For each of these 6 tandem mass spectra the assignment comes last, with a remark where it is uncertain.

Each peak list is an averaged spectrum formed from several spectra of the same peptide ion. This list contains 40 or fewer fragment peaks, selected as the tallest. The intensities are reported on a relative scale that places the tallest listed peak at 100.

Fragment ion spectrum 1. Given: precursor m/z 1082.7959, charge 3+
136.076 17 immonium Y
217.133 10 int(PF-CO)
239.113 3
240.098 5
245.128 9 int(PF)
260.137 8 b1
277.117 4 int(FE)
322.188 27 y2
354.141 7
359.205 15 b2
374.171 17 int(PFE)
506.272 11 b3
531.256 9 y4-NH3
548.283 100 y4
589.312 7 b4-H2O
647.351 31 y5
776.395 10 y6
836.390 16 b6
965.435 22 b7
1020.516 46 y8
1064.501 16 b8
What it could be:
- (+144.10)-DVFTNDEVC(+57.02)SDS(+79.97)YVQQDPFEVPEFR, 40%
- (+144.10)-DVFTNDEVC(+57.02)S(+79.97)DSYVQQDPFEVPEFR, 40%
- (+144.10)-DVFTNDEVC(+57.02)SDSY(+79.97)VQQDPFEVPEFR, 5%
These differ only in where the modification sits.

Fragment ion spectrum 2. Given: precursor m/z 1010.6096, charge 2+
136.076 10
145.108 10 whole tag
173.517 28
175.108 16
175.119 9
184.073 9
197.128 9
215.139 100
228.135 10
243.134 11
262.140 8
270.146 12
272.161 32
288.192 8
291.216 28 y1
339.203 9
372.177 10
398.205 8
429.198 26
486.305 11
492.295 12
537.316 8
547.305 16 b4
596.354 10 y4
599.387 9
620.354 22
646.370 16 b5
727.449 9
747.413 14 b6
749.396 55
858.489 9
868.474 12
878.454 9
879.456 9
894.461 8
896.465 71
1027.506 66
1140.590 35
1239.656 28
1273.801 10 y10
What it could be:
- (+144.10)-GMTLVTPLQLLLFASK(+144.10), 90%
PTMs: an iTRAQ 4-plex tag on the N-terminus and an iTRAQ 4-plex tag on K16

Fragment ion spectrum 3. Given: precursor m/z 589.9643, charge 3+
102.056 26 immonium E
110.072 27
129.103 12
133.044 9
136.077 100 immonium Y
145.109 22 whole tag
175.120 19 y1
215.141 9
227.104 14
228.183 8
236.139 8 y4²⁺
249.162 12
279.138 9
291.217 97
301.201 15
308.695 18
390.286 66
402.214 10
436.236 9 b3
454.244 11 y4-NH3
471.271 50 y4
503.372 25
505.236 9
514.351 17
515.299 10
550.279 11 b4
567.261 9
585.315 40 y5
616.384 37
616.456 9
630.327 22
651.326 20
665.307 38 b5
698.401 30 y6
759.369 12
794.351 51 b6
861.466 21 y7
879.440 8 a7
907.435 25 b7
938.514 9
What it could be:
- (+144.10)-AYGNDELYLNPAQR, 99%
PTMs: an iTRAQ 4-plex tag on the N-terminus

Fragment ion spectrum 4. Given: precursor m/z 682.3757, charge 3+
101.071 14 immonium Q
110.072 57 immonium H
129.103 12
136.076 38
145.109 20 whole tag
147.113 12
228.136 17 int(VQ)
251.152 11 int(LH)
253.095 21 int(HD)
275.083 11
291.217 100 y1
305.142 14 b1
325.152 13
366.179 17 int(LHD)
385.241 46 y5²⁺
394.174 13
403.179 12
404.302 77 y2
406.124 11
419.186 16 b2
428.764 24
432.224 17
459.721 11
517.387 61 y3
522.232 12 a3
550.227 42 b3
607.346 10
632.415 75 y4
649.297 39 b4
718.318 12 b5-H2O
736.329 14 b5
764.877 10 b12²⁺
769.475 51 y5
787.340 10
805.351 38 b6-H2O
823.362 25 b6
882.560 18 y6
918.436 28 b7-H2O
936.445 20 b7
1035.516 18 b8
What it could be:
- (+144.10)-C(+57.02)NMVSSLVQLHDILK(+144.10), 99%
PTMs: an iTRAQ 4-plex tag on the N-terminus, carbamidomethylation on C1 and an iTRAQ 4-plex tag on K15

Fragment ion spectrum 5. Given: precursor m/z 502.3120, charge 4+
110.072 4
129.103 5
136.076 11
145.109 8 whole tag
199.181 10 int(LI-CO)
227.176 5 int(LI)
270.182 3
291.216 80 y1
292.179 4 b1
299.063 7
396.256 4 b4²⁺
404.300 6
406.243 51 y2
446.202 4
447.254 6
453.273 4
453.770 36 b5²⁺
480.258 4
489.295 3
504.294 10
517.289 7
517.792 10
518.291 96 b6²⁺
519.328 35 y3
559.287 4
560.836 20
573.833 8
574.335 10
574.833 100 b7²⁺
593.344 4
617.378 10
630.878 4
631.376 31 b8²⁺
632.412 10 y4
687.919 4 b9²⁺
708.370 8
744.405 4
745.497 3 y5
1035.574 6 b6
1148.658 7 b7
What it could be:
- (+144.10)-FLNK(+144.10)DELILLIDK(+144.10), 99%
PTMs: an iTRAQ 4-plex tag on the N-terminus, an iTRAQ 4-plex tag on K4 and an iTRAQ 4-plex tag on K13

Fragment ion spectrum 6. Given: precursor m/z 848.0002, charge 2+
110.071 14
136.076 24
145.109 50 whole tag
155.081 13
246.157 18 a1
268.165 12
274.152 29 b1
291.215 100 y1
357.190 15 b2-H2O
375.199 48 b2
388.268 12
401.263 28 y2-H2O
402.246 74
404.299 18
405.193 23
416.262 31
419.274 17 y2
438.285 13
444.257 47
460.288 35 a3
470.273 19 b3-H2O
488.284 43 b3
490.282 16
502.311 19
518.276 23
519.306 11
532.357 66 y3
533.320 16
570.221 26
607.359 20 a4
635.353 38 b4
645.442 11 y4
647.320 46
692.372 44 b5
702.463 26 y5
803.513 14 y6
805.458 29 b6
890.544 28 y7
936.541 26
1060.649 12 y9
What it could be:
- (+144.10)-ETLFGLSTGIIQK(+144.10), 99%
PTMs: an iTRAQ 4-plex tag on the N-terminus and an iTRAQ 4-plex tag on K13

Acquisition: The sample is from Plasmodium falciparum. MS2 fragmentation method: HCD.